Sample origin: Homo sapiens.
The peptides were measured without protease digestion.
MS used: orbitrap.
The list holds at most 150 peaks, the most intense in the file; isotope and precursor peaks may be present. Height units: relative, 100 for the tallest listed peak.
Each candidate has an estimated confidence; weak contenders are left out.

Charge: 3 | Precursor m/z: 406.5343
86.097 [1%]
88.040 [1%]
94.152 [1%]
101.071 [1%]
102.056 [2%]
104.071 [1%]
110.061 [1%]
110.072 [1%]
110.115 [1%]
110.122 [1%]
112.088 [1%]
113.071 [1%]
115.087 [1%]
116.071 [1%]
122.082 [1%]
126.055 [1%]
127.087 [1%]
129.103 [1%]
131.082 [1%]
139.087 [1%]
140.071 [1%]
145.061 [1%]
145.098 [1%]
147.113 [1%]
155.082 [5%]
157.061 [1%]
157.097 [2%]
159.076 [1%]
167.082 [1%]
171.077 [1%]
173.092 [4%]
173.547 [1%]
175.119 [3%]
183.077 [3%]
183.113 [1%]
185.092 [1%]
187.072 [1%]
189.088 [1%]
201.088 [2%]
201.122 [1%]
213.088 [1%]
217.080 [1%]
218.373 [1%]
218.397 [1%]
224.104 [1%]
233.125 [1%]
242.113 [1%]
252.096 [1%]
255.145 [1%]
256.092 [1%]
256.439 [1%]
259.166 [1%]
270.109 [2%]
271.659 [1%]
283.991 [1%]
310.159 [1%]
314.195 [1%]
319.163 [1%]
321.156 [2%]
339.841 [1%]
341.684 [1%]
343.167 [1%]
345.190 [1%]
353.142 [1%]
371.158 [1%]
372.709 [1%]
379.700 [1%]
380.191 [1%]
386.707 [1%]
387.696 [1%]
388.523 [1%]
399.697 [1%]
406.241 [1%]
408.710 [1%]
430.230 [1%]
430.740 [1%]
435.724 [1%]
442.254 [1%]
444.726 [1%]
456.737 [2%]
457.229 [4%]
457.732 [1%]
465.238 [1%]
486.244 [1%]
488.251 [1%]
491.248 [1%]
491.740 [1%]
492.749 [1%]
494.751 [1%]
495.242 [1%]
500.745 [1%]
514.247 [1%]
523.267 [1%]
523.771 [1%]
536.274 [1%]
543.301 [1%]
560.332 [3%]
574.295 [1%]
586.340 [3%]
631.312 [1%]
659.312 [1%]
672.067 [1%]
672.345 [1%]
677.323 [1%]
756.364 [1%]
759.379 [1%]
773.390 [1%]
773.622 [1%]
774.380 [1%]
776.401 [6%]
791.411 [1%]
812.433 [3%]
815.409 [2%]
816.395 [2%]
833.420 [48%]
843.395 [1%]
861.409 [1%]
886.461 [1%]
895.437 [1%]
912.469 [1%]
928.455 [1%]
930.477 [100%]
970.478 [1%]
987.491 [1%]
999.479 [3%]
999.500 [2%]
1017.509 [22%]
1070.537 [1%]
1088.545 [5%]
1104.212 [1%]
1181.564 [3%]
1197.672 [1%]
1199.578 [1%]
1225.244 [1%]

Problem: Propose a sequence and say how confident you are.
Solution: {"EASPGSETQRR": "99%"}

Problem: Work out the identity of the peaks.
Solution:
mz,ion
175.119,y1
560.332,y4
345.190,y5(2+)
776.401,y6
833.420,y7
930.477,y8
1017.509,y9
339.841,y9(3+)
1088.545,y10
201.088,b2
314.195,y2-NH3
442.254,y3-NH3
543.301,y4-NH3
271.659,y4-H2O(2+)
672.345,y5-NH3
759.379,y6-NH3
379.700,y6-H2O(2+)
380.191,y6-NH3(2+)
815.409,y7-H2O
816.395,y7-NH3
912.469,y8-H2O
456.737,y8-H2O(2+)
457.229,y8-NH3(2+)
999.500,y9-H2O
500.745,y9-NH3(2+)
1070.537,y10-H2O
183.077,b2-H2O
270.109,b3-H2O
102.056,a1
173.092,a2
127.087,int PG-CO
131.082,int AS-CO
145.061,int GS
155.082,int PG
157.097,int SP-CO
159.076,int AS
167.082,int SP-H2O
185.092,int SP
224.104,int SPG-H2O
242.113,int SPG
371.158,int PGSE
101.071,immonium Q
112.088,immonium R-NH3
457.732,y8-NH3(2+)+i